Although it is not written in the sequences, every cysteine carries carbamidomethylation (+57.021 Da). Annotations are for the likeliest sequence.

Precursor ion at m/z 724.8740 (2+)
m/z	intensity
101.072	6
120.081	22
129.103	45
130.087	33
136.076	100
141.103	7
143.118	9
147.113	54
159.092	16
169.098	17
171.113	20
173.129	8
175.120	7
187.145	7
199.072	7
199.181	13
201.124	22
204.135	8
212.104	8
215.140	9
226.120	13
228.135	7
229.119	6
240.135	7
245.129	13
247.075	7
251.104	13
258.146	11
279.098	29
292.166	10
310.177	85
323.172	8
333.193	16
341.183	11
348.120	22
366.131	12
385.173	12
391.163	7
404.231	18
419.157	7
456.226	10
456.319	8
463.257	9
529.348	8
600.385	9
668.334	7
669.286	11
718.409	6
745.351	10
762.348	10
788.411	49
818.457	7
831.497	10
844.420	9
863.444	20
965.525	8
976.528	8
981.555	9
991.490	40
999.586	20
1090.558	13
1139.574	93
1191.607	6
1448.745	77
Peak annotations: y1 147.11, y2 310.18, y6 745.35, y7 844.42, y8 991.49, y9 1090.56, y10 1191.61, y12(2+) 668.33, b2 171.11, b3 258.15, b11 1139.57, y1-H2O 129.10, y1-NH3 130.09, y2-H2O 292.17, b3-H2O 240.14, b4-H2O 341.18, a2 143.12, parent 1448.75, int(TV-CO) 173.13, int(TV) 201.12, int(NL) 228.14, int(LD(na)) 251.10, immonium F 120.08, immonium Y 136.08
Leading candidate: LGSTVFVANLDYK, carrying a sodium ion in place of a proton (+21.982 Da) at an undetermined site
P(correct): 90%
Source protein: Heterogeneous nuclear ribonucleoprotein M (Hnrnpm, Q9D0E1)
Organism: Mus musculus

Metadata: Taxon: Mus musculus. The enzyme used for digestion was trypsin. Run on Q Exactive HF. Charge deconvolution was applied to those fragments whose charge was readable.